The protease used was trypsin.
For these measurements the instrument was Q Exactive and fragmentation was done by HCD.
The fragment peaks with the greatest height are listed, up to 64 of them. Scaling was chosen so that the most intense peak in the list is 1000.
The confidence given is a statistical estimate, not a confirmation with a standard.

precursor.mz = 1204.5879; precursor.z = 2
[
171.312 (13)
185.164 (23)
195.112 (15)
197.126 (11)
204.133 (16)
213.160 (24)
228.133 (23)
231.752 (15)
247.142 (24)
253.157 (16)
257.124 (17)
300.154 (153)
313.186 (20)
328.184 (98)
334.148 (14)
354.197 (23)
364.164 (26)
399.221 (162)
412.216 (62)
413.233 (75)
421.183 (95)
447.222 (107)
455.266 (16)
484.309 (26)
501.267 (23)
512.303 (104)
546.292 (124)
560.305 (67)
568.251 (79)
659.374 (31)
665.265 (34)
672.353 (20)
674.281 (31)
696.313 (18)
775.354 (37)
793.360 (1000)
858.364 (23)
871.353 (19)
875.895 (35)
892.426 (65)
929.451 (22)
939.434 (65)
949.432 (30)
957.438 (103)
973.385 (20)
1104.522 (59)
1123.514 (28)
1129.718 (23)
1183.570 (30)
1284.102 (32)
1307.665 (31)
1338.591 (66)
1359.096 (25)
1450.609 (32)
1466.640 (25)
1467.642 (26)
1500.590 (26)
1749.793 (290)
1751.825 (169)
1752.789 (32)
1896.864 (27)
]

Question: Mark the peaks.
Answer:
a2 185.164
internal VP 197.126
y2 204.133
b2 213.160
internal VQ 228.133
internal LDA 300.154
b3 328.184
y3 364.164
b4 399.221
internal PSVQ 412.216
y4 421.183
internal DALF 447.222
a5 484.309
b5 512.303
y5 568.251
b6 659.374
y7 696.313
y8 793.360
y9 892.426
y14 1338.591
y15 1466.640
y15 13C 1467.642
y18 1749.793
y19 1896.864

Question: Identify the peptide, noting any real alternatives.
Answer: VLDALFPSVQGGTC[Carbamidomethyl]AVPGAFGC[Carbamidomethyl]GK (prob. 99%)

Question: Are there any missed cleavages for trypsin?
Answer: No.

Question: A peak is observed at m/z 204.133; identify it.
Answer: The peak at m/z 204.133 belongs to y2, i.e. the last 2 residues (GK), charge 1+.

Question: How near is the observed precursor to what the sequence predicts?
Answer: Error -2.2 ppm vs. calculated m/z 1204.5905.